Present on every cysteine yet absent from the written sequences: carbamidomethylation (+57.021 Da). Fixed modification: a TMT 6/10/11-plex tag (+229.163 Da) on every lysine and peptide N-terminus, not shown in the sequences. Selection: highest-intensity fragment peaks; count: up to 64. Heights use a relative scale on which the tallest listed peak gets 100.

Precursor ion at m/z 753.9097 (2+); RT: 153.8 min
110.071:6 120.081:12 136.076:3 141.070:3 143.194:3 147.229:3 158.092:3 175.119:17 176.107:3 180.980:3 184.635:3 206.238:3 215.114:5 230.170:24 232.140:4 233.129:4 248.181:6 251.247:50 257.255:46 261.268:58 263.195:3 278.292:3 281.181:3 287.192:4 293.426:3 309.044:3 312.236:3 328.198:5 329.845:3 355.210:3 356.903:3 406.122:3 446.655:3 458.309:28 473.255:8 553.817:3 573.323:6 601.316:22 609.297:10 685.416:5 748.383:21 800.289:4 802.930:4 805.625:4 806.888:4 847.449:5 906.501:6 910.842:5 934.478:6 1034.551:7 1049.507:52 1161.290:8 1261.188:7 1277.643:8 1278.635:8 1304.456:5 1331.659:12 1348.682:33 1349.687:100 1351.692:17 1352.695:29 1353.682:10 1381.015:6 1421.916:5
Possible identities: {"GGEQFVSDILGR": "confident"}
Modifications: only the fixed ones
Elemental formula: C63[13C]4H108N17[15N]O21
Precursor mass error: +0.5 ppm
Bonds covered: 9 of 11
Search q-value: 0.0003
Source protein: 3-hydroxyacyl-CoA dehydrogenase (MGAL_10B063718, A0A8B6DN32)
Location: 83-94
Residues whose order the peaks leave open: G2-E3
Identified fragments: 175.119 = y1 | 232.140 = y2 | 458.309 = y4 | 906.501 = y8 | 1034.551 = y9 | 287.192 = b1 | 473.255 = b3 | 601.316 = b4 | 748.383 = b5 | 847.449 = b6 | 934.478 = b7 | 1049.507 = b8 | 158.092 = y1-NH3 | 215.114 = y2-NH3 | 328.198 = y3-NH3 | 573.323 = a4 | 120.081 = imm(F) | 230.170 = cleaved tag

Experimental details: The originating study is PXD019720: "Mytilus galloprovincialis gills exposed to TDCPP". The material is from Mytilus galloprovincialis. Sample conditions: run type: fraction series; material: gills; mixed conditions: control, solvent control (acetone) and TDCPP 10 µg/L at 7 and 28 days; extract: high pH reversed-phase peptide fraction; fraction: fraction 5. The peptides result from digestion with trypsin. Recorded on LTQ Orbitrap Elite.